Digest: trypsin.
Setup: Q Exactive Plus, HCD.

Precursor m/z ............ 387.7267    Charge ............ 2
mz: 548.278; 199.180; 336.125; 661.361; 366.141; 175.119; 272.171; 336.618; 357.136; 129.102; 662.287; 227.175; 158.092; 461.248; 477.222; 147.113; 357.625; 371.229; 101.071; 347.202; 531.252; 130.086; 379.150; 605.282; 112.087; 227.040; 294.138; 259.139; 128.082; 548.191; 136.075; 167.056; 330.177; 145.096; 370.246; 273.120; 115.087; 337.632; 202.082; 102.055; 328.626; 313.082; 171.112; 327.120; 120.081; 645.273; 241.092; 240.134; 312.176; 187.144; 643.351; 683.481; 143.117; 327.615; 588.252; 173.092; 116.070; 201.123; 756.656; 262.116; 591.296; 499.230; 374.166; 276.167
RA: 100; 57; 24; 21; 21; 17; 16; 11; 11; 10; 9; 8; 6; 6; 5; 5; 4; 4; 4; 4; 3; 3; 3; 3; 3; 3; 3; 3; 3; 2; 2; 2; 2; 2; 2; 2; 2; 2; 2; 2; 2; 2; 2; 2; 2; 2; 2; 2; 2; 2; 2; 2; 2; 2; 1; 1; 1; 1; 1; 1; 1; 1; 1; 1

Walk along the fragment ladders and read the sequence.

The neutral mass calculated from the precursor m/z 387.7267 and charge 2+ is 773.439 Da.

y ions in order from the C-terminus, measured from water plus a proton (19.018):
y1 175.119: +156.101 = R
y2 276.167: +101.048 = T
y3 347.202: +71.035 = A
y4 461.248: +114.046 = N
y5 548.278: +87.030 = S
y6 661.361: +113.083 = L/I
Subtract the last y ion from the whole peptide (MH+): 113.09 = L/I

The peptide matched here is IISNATR; its mass is calculated as 773.440 Da. The steps do not tell L from I, so the letters chosen there are not shown by the ladders.

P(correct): 99%
What each peak is:
mz,ion
112.087,immonium R-17
145.096,int AT-28
158.092,y1-17
173.092,int AT
175.119,y1
199.180,a2
201.123,int IS
202.082,int SN
227.175,b2
259.139,y2-17
273.120,int SNA
276.167,y2
330.177,y3-17
347.202,y3
374.166,int SNAT
461.248,y4
531.252,y5-17
548.278,y5
643.351,y6-18
661.361,y6